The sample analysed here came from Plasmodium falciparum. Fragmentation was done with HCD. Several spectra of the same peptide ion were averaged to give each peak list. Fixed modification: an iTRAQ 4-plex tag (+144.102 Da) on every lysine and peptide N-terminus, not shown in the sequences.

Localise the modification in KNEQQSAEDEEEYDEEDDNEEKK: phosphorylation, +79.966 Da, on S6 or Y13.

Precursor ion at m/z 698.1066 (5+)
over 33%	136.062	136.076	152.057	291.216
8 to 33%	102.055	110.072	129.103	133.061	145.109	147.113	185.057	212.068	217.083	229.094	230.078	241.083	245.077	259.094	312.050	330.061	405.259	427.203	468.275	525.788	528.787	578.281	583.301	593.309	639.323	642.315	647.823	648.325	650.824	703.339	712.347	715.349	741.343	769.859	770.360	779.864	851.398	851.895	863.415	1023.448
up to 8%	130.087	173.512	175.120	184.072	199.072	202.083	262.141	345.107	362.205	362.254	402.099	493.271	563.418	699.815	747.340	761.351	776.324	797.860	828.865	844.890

The ion evidence from b9++ at 699.815, b11++ at 828.865 and y11++ at 851.398 matches a modified S6 and not a modification on Y13. The modification is placed on S6, which gives KNEQQS(+79.97)AEDEEEYDEEDDNEEKK.

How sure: 99%
Explained peaks:
y1 291.216
y2 563.418
y5++ 468.275
y6++ 525.788
y7++ 583.301
y8++ 647.823
y9++ 712.347
y10++ 769.859
y11++ 851.398
b9++ 699.815
b11++ 828.865
y9-H2O++ 703.339
y10-NH3++ 761.351
b6-H3PO4++ 493.271
b7-H3PO4++ 528.787
b8-H3PO4++ 593.309
b9-H3PO4++ 650.824
b10-H3PO4++ 715.349
b11-H3PO4++ 779.864
int(DDN) 345.107
Imm-E 102.055
Imm-Y 136.076
tag ion 145.109
y8++ 13C 648.325
y10++ 13C 770.360
y11++ 13C 851.895